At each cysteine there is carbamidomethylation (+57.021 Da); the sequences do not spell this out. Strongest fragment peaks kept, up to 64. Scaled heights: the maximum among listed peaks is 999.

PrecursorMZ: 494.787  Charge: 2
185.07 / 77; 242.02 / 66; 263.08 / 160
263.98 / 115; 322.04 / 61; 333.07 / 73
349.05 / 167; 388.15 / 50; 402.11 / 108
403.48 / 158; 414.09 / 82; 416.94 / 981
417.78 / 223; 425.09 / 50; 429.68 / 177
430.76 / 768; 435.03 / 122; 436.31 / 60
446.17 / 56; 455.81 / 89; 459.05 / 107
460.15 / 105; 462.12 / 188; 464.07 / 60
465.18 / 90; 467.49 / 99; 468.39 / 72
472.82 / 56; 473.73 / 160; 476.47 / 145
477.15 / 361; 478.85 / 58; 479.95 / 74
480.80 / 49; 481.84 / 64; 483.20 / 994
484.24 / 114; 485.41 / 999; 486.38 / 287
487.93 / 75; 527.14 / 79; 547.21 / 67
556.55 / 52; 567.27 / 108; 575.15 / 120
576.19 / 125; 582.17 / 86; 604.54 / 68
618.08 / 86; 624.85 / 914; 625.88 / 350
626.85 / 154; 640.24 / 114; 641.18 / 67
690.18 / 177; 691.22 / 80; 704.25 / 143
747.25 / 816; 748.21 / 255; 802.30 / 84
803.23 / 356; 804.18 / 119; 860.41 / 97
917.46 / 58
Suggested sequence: AGLGDLLTTK, probability 0.99
Mods: none
Protein match: 6-phosphogluconate dehydrogenase, decarboxylating (KP509_32G075900, A0A8T2QV89)
Matched peaks:
* 485.41 = precursor-H2O 2+
* 747.25 = y7
* 430.76 = y8 2+
* 748.21 = y7 iso1
* 462.12 = y4
* 690.18 = y6
* 349.05 = y3
* 575.15 = y5
* 640.24 = b7
* 459.05 = y9 2+
* 860.41 = y8
* 414.09 = b5
* 691.22 = y6 iso1
* 527.14 = b6
* 242.02 = b3
* 917.46 = y9

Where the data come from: Taxonomy: Ceratopteris richardii. Sample details: run type: fraction series; material: frond extract; extract: native extract, size exclusion chromatography. Protease: trypsin. Data acquired on Orbitrap Fusion. Low-resolution MS/MS; allow 0.5 m/z on fragment masses.